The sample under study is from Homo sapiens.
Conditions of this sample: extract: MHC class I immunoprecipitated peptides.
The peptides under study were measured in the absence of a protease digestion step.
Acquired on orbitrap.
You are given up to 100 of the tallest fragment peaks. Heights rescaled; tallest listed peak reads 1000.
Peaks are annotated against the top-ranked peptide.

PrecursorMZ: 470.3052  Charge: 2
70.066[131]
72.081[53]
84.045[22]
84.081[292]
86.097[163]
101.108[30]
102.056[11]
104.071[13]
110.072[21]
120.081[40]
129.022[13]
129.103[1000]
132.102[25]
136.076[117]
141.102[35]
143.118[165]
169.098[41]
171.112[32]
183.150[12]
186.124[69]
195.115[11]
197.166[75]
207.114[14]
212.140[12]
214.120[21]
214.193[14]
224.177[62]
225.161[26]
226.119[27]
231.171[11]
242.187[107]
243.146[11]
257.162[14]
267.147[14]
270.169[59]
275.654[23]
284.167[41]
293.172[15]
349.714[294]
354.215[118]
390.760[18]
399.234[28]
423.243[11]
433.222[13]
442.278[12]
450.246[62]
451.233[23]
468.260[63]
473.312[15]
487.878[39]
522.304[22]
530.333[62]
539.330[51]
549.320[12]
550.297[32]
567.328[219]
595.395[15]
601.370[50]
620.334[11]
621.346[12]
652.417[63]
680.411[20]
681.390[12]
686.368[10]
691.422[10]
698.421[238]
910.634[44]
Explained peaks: 132.102 is y1 | 231.171 is y2 | 473.312 is y4 | 530.333 is y5 | 601.370 is y6 | 698.421 is y7 | 349.714 is y7^2 | 242.187 is b2 | 595.395 is b6 | 681.390 is y7-NH3 | 224.177 is b2-H2O | 225.161 is b2-NH3 | 691.422 is b7-H2O | 101.108 is a1 | 214.193 is a2 | 226.119 is internal PAG | 257.162 is internal AGK | 354.215 is internal PAGK | 399.234 is internal GKNV | 468.260 is internal PAGKN | 567.328 is internal PAGKNV | 70.066 is immonium P | 72.081 is immonium V | 84.081 is immonium K-NH3 | 86.097 is immonium L/I
Leading candidate: KLPAGKNVL
Confidence in the match: firm, 98%
Other contenders: none found
Modifications: none; Elemental formula: C43H78N12O11; Monoisotopic mass: 938.5913 Da; Share of listed intensity explained: 47%; Bond coverage: 7 of 8; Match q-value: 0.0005; From protein: Cytoplasmic dynein 1 light intermediate chain 1 (DYNC1LI1, Q9Y6G9); Taxon: Homo sapiens